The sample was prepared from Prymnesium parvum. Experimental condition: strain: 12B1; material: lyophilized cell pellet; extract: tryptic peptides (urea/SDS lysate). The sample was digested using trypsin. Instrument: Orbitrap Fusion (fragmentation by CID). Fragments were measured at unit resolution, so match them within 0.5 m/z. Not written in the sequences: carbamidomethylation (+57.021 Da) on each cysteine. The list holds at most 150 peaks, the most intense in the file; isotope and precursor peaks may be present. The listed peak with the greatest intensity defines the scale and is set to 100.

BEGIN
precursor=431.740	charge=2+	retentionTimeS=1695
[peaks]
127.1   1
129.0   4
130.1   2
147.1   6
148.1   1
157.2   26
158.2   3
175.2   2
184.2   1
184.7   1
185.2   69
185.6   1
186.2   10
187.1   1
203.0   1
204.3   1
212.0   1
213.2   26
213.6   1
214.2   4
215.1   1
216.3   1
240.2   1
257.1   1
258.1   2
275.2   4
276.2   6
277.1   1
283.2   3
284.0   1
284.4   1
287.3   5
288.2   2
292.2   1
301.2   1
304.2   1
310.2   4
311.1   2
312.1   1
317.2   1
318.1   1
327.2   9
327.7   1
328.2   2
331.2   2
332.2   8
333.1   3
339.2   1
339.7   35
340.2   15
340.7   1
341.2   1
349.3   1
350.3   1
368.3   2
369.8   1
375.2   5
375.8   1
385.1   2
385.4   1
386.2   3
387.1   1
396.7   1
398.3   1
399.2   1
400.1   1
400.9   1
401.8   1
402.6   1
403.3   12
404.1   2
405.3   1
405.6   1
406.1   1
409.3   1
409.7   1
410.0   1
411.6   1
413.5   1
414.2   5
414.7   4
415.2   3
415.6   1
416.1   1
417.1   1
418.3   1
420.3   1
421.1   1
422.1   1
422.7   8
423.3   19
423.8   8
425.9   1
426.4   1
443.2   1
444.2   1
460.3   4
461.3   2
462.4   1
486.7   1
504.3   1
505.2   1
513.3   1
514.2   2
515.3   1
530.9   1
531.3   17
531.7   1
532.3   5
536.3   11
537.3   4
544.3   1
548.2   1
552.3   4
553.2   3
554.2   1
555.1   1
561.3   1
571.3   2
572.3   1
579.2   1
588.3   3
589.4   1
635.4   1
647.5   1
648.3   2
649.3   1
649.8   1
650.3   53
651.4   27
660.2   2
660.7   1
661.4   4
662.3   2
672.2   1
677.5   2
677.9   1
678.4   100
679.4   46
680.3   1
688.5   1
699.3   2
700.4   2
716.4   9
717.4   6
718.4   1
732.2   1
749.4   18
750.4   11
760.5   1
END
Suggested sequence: LAFQQQK, near certain, 99%
Modifications: none; Formula: C39H63N11O11; Theoretical neutral mass: 861.4709 Da; Bonds covered: 6 of 6; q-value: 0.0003; Protein: Uncharacterized protein (AB1Y20_007492, A0AB34IVK8); Taxon: Prymnesium parvum; Measured neutral mass: 861.465 Da
Matched peaks:
- y1, 147.1
- y2, 275.2
- y3, 403.3
- y4, 531.3
- y5, 678.4
- y5²⁺, 339.7
- y6, 749.4
- y6²⁺, 375.2
- b2, 185.2
- b3, 332.2
- b4, 460.3
- b5, 588.3
- b6, 716.4
- y2-NH3, 258.1
- y3-NH3, 386.2
- y4-NH3, 514.2
- y5-NH3, 661.4
- b5-NH3, 571.3
- b6-NH3, 699.3
- a2, 157.2
- y3+i, 404.1
- b4+i, 461.3
- y4-NH3+i, 515.3
- b5-NH3+i, 572.3
- b5+i, 589.4
- y5-NH3+i, 662.3
- y5+i, 679.4